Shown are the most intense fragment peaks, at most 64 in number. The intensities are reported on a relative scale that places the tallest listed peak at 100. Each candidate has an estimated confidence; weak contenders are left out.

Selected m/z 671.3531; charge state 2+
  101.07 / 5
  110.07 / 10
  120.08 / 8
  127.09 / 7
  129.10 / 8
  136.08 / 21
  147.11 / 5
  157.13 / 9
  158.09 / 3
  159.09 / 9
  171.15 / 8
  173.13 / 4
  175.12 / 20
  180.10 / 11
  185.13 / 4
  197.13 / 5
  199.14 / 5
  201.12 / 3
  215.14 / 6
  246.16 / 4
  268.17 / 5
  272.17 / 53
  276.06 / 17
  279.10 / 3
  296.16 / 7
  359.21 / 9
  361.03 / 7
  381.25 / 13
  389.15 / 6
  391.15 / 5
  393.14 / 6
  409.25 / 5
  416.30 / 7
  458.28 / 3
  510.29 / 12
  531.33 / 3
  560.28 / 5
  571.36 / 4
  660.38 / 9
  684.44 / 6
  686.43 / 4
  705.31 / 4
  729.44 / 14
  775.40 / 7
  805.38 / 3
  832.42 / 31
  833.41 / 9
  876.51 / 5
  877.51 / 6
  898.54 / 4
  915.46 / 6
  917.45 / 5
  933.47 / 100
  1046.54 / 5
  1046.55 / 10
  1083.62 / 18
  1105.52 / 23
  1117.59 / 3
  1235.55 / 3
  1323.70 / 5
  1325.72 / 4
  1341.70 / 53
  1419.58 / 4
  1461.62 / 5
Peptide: (pyro)-QLAITGDEDRLK
ID confidence: 99%
Monoisotopic mass: 1340.6936 Da
Explained intensity: 44%
Protein match: Aspartate--ammonia ligase (asnA, A0A7H8UCI1)
Protein's organism: Enterobacter cloacae
Order taken from the database: Q1-L2, R10-L11
Labelled peaks:
147.11 → y1 +K
416.30 → y3 +RL
531.33 → y4 +D
660.38 → y5 +E
775.40 → y6 +D
832.42 → y7 +G
933.47 → y8 +T
1046.55 → y9 +I
1117.59 → y10 +A
296.16 → b3 +(pyro)-QLA
409.25 → b4 +I
510.29 → b5 +T
129.10 → y1-H2O
915.46 → y8-H2O
197.13 → a2
268.17 → a3
381.25 → a4
1341.70 → precursor
101.07 → imm. Q

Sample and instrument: Sample organism: Enterobacter cloacae. Experimental condition: strain: ATCC 23355; material: cell lysate; extract: streptavidin enrichment of click-labelled proteins. Protein cleavage by trypsin. Instrument = Q Exactive Plus. These are deconvoluted peaks, so an ion of higher charge, the precursor included, can appear at its 1+ m/z.